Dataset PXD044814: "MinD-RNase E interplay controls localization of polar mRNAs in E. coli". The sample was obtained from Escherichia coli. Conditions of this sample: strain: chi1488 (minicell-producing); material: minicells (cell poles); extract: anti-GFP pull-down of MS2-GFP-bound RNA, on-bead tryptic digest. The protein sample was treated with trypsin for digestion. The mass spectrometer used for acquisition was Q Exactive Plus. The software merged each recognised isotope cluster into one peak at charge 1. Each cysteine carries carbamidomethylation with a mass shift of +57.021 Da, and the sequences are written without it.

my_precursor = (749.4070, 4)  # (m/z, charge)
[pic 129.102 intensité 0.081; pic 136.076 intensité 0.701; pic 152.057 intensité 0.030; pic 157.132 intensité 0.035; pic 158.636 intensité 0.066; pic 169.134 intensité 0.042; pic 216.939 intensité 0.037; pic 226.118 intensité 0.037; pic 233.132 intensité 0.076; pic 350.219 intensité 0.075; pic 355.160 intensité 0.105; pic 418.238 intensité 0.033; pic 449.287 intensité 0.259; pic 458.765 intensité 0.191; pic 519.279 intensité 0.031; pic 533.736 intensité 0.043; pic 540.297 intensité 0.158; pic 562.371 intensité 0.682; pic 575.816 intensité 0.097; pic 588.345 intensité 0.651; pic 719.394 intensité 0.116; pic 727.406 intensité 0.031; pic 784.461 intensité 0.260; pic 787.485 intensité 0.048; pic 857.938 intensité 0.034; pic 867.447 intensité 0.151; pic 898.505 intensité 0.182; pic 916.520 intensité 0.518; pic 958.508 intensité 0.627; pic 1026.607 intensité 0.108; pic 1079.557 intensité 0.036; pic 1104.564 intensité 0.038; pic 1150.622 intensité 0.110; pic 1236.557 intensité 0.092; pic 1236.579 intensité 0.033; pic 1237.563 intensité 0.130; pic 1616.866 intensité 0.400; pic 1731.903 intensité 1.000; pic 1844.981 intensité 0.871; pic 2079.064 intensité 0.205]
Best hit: VLHVIPQEYAIDYQEGIKNPVGLSGVR
Match confidence: near certain
Precursor mass error: +0.5 ppm; Share of listed intensity explained: 88%; Backbone bonds with an ion: 15 of 26; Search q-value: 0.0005; Source protein: Cell division protein FtsA (ftsA, P0ABH2); Neutral mass: 2993.599 Da
Peak identities: imm Y at 136.076, internal PQ at 226.118, b3 at 350.219, internal PQE at 355.160, y4 at 418.238, b4 at 449.287, b8 2+ at 458.765, b9 2+ at 540.297, b5 at 562.371, b10 2+ at 575.816, y6 at 588.345, y14 2+ at 727.406, y8 at 784.461, b7 at 787.485, y16-NH3 2+ at 857.938, y9 at 898.505, b8 at 916.520, y18 2+ at 958.508, y10 at 1026.607, y20 2+ at 1104.564, b10 at 1150.622, y15 at 1616.866, y16 at 1731.903, y17 at 1844.981, y19 at 2079.064